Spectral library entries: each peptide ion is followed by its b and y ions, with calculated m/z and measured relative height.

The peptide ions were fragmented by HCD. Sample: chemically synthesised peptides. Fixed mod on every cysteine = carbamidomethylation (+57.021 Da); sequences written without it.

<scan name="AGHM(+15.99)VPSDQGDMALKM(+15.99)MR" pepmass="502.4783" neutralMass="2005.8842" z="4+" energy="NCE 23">
<productMz>129.066 175.119 256.618 266.125 291.149 305.144 347.691 348.660 399.524 406.174 413.160 437.867 448.729 453.195 470.203 499.228 506.243 512.229 534.754 581.290 598.783 656.296 696.313 699.812 748.339 811.340</productMz>
<i>1 2 8 3 15 22 2 20 6 28 16 9 16 7 15 74 7 79 100 6 56 52 11 39 24 11</i>
<assignment>"b2" "y1" "b5++" "b3" "y4++" "b6++" "y5++" "b7++" "y10+++" "b8++" "b4" "y11+++" "y7++" "y3" "b9++" "y13+++" "y8++" "b5" "y9++" "y4" "y10++" "y11++" "b7" "y12++" "y13++" "b8"</assignment>
</scan>

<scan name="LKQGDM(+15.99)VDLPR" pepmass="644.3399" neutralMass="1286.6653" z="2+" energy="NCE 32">
<productMz>175.119 242.186 272.172 370.245 373.697 385.256 427.266 500.283 523.750 542.293 557.284 587.798 599.351 689.329 746.387 788.397 861.413 903.424 918.435 1016.508 1046.494 1113.561 1174.589</productMz>
<i>26 76 49 56 1 100 2 35 17 14 1 74 9 2 28 3 11 15 77 5 98 4 1</i>
<assignment>"y1" "b2" "y2" "b3" "y6++" "y3" "b4" "y4" "y9++" "b5" "b10++" "y10++" "y5" "b6" "y6" "b7" "y7" "b8" "y8" "b9" "y9" "b10" "y10"</assignment>
</scan>

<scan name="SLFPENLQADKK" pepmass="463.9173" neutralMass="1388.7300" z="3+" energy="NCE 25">
<productMz>138.108 147.113 201.123 275.208 348.192 390.235 408.732 461.272 473.254 521.780 574.287 589.330 595.314 651.856 688.330 702.414 801.414 816.457 945.500 1042.553</productMz>
<i>1 2 19 8 4 1 1 2 2 69 1 2 100 1 1 1 1 3 3 1</i>
<assignment>"y2++" "y1" "b2" "y2" "b3" "y3" "y7++" "y4" "y8++" "y9++" "b5" "y5" "y10++" "y11++" "b6" "y6" "b7" "y7" "y8" "y9"</assignment>
</scan>

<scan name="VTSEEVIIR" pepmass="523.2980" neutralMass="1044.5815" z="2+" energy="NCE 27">
<productMz>175.119 201.123 250.681 288.155 288.203 315.203 379.724 401.287 417.198 423.240 473.764 500.355 546.241 629.398 645.309 758.441 845.473 871.477 946.520</productMz>
<i>8 54 1 1 8 1 1 16 2 6 12 19 3 26 1 17 100 1 26</i>
<assignment>"y1" "b2" "y4++" "b3" "y2" "y5++" "y6++" "y3" "b4" "y7++" "y8++" "y4" "b5" "y5" "b6" "y6" "y7" "b8" "y8"</assignment>
</scan>